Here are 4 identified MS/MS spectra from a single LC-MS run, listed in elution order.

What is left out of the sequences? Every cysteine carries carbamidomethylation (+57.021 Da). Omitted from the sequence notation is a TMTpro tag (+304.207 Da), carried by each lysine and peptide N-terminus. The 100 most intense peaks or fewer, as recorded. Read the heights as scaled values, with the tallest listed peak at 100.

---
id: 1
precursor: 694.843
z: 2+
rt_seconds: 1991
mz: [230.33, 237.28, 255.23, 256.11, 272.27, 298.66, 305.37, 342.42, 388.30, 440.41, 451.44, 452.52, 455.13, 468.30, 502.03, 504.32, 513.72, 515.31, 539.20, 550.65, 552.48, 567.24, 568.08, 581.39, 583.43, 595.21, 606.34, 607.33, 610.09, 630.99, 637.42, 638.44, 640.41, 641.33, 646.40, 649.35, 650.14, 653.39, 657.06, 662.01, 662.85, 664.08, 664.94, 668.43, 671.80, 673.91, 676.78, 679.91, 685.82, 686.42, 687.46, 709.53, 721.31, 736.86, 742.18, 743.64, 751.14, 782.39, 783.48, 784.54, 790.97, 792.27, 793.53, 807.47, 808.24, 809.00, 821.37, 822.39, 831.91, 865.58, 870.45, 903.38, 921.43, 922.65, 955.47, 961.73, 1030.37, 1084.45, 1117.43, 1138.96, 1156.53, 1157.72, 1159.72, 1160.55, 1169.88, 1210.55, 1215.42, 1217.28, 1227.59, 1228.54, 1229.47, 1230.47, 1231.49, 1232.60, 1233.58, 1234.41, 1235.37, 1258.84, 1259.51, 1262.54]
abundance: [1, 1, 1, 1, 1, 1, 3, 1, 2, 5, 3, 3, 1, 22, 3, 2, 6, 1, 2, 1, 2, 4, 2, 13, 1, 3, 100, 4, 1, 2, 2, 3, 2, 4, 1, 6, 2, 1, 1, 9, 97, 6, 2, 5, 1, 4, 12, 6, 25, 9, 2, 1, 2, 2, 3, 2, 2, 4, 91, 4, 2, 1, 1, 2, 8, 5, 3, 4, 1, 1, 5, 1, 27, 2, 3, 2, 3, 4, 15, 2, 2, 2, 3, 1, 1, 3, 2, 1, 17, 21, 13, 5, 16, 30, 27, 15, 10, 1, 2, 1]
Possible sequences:
* YLSDSCSPR	almost certain, 99%
Explained intensity: 42%
Backbone bonds with an ion: 7 of 8
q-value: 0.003
Protein's organism: Homo sapiens
Peak assignments: a1+ (440.41) | b1+ (468.30) | b2+ (581.39) | y5+ (606.34) | y5+ isotope (607.33) | a3+ (640.41) | b3+ (668.43) | precursor-H2O++ (685.82) | b4+ (783.48) | b4+ isotope (784.54) | b5+ (870.45) | y8+ (921.43) | b6+ (1030.37) | b7+ (1117.43)

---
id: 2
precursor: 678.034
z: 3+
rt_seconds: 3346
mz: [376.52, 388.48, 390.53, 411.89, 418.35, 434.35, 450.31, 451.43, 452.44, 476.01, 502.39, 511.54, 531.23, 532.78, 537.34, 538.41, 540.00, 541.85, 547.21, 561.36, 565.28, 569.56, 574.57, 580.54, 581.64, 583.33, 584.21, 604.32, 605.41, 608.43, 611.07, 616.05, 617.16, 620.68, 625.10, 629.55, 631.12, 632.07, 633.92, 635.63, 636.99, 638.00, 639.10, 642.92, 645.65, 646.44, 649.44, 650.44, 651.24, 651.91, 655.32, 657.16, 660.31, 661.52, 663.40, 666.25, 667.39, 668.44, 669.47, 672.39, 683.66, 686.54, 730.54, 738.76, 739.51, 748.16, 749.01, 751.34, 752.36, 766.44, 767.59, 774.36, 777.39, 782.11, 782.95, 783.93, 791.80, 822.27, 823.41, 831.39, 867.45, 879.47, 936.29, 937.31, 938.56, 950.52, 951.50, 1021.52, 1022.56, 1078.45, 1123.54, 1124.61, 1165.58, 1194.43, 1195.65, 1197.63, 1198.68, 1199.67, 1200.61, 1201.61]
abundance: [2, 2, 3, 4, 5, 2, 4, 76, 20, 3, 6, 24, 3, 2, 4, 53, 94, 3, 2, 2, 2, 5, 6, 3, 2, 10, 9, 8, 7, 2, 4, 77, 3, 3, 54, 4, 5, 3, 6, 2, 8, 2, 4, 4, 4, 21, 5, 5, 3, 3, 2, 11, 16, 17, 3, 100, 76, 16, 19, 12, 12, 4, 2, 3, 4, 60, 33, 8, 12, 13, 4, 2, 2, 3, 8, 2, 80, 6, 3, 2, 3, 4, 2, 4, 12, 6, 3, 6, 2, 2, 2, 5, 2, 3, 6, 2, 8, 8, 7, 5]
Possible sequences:
* AM(+15.99)DLAQAGSTVESK	almost certain, 99%
Explained intensity: 45%
Backbone bonds with an ion: 9 of 13
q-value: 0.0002
Protein's organism: Homo sapiens
Peak assignments: y1+ (451.43) | y1+ isotope (452.44) | b7++ (511.54) | y2+ (538.41) | b8++ (540.00) | b9++ (583.33) | b10-H2O++ (625.10) | precursor-H2O+++ (672.39) | b11++ (683.66) | b12++ (748.16) | b4+ (751.34) | y4+ (766.44) | y4+ isotope (767.59) | b13++ (791.80) | y5+ (867.45) | b6+ (950.52) | b6+ isotope (951.50) | b7+ (1021.52) | b7+ isotope (1022.56) | b8+ (1078.45) | b9+ (1165.58)

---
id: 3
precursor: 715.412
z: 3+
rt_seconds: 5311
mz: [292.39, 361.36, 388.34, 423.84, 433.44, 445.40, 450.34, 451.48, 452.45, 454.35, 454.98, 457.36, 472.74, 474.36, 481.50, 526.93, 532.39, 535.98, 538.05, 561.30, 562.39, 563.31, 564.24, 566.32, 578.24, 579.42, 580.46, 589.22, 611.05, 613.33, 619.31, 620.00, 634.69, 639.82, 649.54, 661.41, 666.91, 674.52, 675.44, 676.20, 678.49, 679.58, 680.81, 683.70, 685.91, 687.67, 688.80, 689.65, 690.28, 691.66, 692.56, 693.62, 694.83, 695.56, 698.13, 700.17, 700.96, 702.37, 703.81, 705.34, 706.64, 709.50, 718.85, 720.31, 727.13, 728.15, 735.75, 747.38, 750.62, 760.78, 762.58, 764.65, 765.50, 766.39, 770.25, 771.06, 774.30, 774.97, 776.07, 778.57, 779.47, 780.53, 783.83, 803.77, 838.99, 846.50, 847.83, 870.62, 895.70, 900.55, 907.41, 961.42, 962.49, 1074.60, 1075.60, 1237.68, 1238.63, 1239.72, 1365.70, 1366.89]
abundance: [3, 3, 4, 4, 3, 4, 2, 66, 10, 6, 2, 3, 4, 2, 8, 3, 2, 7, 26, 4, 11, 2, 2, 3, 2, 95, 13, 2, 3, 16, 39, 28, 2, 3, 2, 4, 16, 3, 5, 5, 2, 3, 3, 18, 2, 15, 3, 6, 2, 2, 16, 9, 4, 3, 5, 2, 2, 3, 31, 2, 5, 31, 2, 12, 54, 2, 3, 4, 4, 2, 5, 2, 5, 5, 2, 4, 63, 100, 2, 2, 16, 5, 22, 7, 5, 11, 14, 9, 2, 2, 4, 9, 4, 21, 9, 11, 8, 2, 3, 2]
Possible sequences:
* LNTNVDLYQSLQK	almost certain, 99%
Explained intensity: 59%
Backbone bonds with an ion: 9 of 12
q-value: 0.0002
Protein's organism: Homo sapiens
Peak assignments: y1+ (451.48) | y1+ isotope (452.45) | b6++ (481.50) | b2+ (532.39) | y6++ (535.98) | b7++ (538.05) | y2-NH3+ (562.39) | y2-NH3+ isotope (563.31) | y2+ (579.42) | y2+ isotope (580.46) | b8++ (619.31) | y3-NH3+ (675.44) | b9++ (683.70) | y3+ (692.56) | y3+ isotope (693.62) | precursor-H2O+++ (709.50) | b10++ (727.13) | b11-H2O++ (774.30) | y4+ (779.47) | y4+ isotope (780.53) | b11++ (783.83) | b5+ (846.50) | b12++ (847.83) | b6+ (961.42) | b6+ isotope (962.49) | b7+ (1074.60) | b7+ isotope (1075.60) | b8+ (1237.68) | b8+ isotope (1238.63) | b9+ (1365.70) | b9+ isotope (1366.89)

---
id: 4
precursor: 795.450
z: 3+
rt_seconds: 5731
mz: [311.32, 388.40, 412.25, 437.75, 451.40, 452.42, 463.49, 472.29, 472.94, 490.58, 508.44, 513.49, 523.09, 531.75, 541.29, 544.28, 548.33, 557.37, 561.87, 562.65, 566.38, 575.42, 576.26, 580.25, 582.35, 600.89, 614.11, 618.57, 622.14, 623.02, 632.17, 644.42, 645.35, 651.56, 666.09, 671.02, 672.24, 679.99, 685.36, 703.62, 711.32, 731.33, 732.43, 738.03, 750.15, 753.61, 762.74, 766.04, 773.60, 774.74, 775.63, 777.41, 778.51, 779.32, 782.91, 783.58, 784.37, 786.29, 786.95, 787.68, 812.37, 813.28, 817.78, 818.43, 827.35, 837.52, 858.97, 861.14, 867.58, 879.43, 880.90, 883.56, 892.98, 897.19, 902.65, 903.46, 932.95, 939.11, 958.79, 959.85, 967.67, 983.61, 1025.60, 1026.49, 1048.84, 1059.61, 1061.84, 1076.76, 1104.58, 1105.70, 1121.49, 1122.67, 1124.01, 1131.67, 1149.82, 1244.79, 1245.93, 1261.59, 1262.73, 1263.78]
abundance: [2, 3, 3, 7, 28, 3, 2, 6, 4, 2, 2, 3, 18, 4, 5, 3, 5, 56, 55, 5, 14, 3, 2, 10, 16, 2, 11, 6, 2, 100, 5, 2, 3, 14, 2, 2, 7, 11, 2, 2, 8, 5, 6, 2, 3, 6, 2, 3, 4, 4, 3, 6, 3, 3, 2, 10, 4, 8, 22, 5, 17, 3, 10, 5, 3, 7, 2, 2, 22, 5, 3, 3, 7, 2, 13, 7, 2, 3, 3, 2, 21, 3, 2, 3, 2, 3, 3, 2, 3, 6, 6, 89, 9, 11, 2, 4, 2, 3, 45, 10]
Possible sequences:
* LNLQTSTSIPNVTEMK	almost certain, 99%
Explained intensity: 51%
Backbone bonds with an ion: 8 of 15
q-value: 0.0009
Protein's organism: Homo sapiens
Peak assignments: y1+ (451.40) | y1+ isotope (452.42) | y7++ (561.87) | b8-H2O++ (566.38) | y2+ (582.35) | b9-H2O++ (623.02) | b3+ (645.35) | y3+ (711.32) | b4+ (773.60) | b12++ (786.95) | y4+ (812.37) | y4+ isotope (813.28) | b15++ (967.67) | y6+ (1025.60) | y7+ (1122.67) | b8-H2O+ (1131.67) | b9+ (1262.73) | b9+ isotope (1263.78)

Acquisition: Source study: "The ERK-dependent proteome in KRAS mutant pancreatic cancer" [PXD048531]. The specimen is from Homo sapiens. The study maps ERK-dependent protein and phosphosite changes in KRAS mutant pancreatic cancer cell lines treated with the selective ERK1/2 inhibitor SCH772984 or DMSO for 1 and 24 h. Each cell line forms one TMTpro 16-plex set (quadruplicates per condition and time), fractionated by high-pH reversed phase and analysed for global proteome and Fe-NTA/TiO2-enriched phosphoproteome. Sample conditions: material: cultured cells; health: pancreatic ductal adenocarcinoma (KRAS mutant); extract: total peptides (global proteome); multiplexed conditions: SCH772984 1 uM vs vehicle (DMSO), 1 h and 24 h; fraction: 16. The digesting enzyme was trypsin. Fragmentation by CID; spectra measured on Orbitrap Fusion Lumos. The fragment scans are low resolution (about ±0.5 m/z).